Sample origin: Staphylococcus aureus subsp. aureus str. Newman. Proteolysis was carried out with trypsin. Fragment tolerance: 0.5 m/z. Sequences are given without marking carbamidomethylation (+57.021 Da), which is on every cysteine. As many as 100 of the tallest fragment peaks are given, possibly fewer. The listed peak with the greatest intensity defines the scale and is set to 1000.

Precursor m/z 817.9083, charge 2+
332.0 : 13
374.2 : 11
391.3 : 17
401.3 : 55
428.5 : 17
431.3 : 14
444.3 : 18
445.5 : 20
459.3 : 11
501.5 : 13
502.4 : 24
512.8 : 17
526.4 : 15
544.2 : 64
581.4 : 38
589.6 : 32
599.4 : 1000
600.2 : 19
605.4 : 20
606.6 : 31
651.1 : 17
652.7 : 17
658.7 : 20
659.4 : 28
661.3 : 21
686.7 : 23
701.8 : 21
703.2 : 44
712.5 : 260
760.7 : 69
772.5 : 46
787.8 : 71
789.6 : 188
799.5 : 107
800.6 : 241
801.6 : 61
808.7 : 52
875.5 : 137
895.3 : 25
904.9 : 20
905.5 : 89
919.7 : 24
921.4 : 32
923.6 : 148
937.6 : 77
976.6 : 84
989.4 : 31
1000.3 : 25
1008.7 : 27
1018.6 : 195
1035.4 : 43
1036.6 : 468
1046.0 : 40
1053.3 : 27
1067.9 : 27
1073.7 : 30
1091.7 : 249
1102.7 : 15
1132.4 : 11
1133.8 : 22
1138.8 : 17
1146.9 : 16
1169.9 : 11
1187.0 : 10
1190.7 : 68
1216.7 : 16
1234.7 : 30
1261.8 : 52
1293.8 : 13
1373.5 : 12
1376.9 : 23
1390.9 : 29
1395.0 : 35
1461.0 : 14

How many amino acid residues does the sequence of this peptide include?
Its length is 14 residues.

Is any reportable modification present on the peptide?
None.

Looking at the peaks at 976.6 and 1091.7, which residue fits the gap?
For a gap of 115.1, the match is aspartate (D), with residue mass 115.0.

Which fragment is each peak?
y3+ = 401.3, y4+ = 502.4, b5-H2O+ = 526.4, b5+ = 544.2, y5-H2O+ = 581.4, y5+ = 599.4, y5+ M+1 = 600.2, b6+ = 659.4, y6+ = 712.5, y7+ = 875.5, b8-H2O+ = 905.5, b8+ = 923.6, y8+ = 976.6, a9+ = 1008.7, b9-H2O+ = 1018.6, b9+ = 1036.6, y9-H2O+ = 1073.7, y9+ = 1091.7, b10+ = 1133.8, y10+ = 1190.7, b11-H2O+ = 1216.7, b11+ = 1234.7, y11+ = 1261.8, y12+ = 1390.9

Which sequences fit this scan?
LMEAVDTYIPTPER [0.99]

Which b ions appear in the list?
b5, b6, b8, b9, b10 and b11.